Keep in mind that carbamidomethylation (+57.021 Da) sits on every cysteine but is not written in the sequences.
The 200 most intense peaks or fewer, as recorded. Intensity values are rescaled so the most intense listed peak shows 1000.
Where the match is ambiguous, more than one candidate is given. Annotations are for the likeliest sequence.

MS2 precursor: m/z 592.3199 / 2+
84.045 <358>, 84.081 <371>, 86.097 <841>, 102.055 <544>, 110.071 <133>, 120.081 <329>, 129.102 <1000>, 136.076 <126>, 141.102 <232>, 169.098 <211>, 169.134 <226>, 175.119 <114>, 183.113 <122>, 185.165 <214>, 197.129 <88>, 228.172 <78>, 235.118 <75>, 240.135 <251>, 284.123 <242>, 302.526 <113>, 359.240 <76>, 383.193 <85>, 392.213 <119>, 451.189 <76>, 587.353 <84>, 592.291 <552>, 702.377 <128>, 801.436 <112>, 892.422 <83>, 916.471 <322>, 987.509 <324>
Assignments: imm. L/I = 86.10, y9 = 987.51, y8 = 916.47, internal PAD = 284.12, a2 = 169.13, y6 = 702.38, y1 = 175.12, y7 = 801.44, b2 = 197.13, b4 = 383.19, y5 = 587.35, y3 = 359.24
Peptide call: VPADVDLDALR
Estimated confidence: secure
Close rivals: none
Modified residues: none
Formula: C51H86N14O18
Monoisotopic mass: 1182.6245 Da
Matched intensity: 35%
Backbone bonds with an ion: 7 of 10
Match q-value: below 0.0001
Residues whose order the peaks leave open: V1-P2, L7-D8, A9-L10

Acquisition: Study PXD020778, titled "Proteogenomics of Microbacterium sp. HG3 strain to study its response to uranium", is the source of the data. Derived from Microbacterium sp. Experimental condition: strain: HG3. Digest: trypsin. Run on Q Exactive HF.